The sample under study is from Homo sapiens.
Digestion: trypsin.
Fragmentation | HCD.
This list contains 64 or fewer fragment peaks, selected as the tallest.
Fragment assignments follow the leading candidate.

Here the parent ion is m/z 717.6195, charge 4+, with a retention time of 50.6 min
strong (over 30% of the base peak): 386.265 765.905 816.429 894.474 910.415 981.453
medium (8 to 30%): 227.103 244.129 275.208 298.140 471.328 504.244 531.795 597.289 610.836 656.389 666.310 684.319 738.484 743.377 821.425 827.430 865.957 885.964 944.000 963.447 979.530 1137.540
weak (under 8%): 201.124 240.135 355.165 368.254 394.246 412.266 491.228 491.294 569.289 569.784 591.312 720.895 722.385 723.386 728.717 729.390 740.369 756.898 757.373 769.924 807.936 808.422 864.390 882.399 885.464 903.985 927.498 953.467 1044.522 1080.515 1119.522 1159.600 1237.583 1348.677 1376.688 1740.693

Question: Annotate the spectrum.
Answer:
201.124,internal-VT
227.103,internal-PE
240.135,b2
275.208,y2
298.140,internal-PEA
412.266,y3
491.228,b9^2
569.289,a5
597.289,b5
656.389,y5
666.310,b6-18
684.319,b6
722.385,y11^2
728.717,y19^3
756.898,y12-18^2
765.905,y12^2
816.429,y6
865.957,y14^2
885.464,y15-18^2
885.964,y15-17^2
894.474,y15^2
910.415,b8
944.000,y16^2
963.447,b9-18
979.530,y17^2
981.453,b9
1080.515,b10
1119.522,b11-18
1137.540,b11
1159.600,y9

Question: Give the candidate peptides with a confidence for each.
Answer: [Gln->pyro-Glu]-QKEEVSPEAVGVTSQRPVFC[Carbamidomethyl]PFHKK - high